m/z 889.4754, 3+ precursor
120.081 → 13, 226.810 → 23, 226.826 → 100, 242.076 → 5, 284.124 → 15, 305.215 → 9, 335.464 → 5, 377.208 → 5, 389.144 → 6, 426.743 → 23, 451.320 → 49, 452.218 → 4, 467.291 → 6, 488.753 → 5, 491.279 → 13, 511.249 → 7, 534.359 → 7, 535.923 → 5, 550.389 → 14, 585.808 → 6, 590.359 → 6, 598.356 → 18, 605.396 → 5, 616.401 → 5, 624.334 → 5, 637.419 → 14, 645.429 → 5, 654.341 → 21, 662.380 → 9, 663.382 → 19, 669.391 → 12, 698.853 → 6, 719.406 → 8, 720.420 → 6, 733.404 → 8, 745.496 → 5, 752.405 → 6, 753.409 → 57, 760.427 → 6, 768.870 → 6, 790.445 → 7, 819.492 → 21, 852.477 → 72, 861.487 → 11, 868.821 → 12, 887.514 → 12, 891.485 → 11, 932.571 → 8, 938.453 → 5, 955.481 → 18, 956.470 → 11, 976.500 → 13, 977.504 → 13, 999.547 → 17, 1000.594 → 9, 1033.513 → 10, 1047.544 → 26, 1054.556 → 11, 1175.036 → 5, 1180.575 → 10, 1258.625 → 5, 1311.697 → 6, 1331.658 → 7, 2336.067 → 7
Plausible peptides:
1. (tmtpro)-EALDNEGFTNTGILSYSVK(tmtpro), 99%
Elemental formula: C106[13C]14H190N24[15N]4O39; Calculated monoisotopic mass: 2665.4096 Da; Intensity explained: 20%; Bonds covered: 9 of 18; Protein match: Delta-aminolevulinic acid dehydratase (hemB, Q6MHU2); Location: 190-208; Protein's organism: Bdellovibrio bacteriovorus; Precursor neutral mass: 2665.404 Da
Annotated peaks: Imm-F (120.081); tag ion (305.215); y1 (451.320); y2 (550.389); y3 (637.419); b4 (733.404); y5 (887.514); b6 (976.500); b6 isotope (977.504); y6 (1000.594); b7 (1033.513); b8 (1180.575)

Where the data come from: The sample was prepared from Bdellovibrio bacteriovorus HD100. Recorded for this sample: strain: HD100 and K-12 MG1655; material: cell pellet; genotype: wild type; medium: Ca/HEPES buffer. The proteins were cleaved with trypsin. Source instrument: Orbitrap Fusion Lumos.